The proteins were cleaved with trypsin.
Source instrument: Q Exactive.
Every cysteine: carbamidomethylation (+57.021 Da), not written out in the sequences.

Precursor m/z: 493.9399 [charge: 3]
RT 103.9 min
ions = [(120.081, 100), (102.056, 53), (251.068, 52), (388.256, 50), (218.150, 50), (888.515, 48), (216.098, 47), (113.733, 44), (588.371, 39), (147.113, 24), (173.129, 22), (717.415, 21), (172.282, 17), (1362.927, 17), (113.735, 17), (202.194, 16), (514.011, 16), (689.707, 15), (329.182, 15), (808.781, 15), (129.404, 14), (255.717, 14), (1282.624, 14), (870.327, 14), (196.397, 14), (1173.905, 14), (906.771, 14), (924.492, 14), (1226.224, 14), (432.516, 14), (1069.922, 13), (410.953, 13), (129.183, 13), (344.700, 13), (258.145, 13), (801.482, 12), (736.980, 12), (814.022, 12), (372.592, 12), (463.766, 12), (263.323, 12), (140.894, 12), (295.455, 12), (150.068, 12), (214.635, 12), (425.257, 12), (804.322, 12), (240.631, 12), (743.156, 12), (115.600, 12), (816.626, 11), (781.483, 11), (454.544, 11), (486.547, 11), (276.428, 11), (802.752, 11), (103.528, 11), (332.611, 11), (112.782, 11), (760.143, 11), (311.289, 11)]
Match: TNISSFLESIGLAK (prob. 0.99)
Modified residues: none | Elemental formula: C66H110N16O22 | Error: -0.1 ppm | Cleavages seen: 7 of 13 | Measured neutral mass: 1478.798 Da
Marked peaks: y1 (147.11), y2 (218.15), y4 (388.26), y6 (588.37), y7 (717.42), b2 (216.10), b3 (329.18), SIG internal (258.15), immonium E (102.06), immonium F (120.08)